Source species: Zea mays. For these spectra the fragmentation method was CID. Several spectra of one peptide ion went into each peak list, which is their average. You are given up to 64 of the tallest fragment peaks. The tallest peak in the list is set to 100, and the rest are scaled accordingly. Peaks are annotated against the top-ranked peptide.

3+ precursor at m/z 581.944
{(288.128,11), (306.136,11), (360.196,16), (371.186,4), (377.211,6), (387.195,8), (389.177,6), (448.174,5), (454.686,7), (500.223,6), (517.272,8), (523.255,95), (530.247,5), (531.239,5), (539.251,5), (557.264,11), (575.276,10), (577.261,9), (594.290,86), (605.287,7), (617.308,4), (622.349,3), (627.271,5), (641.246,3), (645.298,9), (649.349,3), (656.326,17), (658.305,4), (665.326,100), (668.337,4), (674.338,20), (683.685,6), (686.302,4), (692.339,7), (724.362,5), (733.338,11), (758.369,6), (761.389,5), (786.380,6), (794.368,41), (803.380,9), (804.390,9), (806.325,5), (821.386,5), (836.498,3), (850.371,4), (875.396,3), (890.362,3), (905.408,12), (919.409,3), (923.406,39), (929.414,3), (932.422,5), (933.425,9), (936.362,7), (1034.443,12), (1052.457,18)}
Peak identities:
- y3, 360.196
- y4, 523.255
- y5, 594.290
- y6, 665.326
- y7, 794.368
- y8, 923.406
- y9, 1052.457
- b3, 306.136
- b7, 692.339
- b8, 821.386
- y5-NH3, 577.261
- y7-NH3^2, 389.177
- y8-H2O, 905.408
- y9-H2O, 1034.443
- b3-H2O, 288.128
- b4-H2O, 387.195
- b6-H2O, 575.276
- b7-H2O, 674.338
- b8-H2O, 803.380
- b9-H2O, 932.422
- b8-H2O 13C, 804.390
Best match: GFTVSTVEEEAAYNAR
Match confidence: secure, 99%
Elemental formula: C75H114N20O28; Intensity explained: 73%; Bonds covered: 8 of 15; Order not shown by the fragments: G1-T3, V4-V7, N14-R16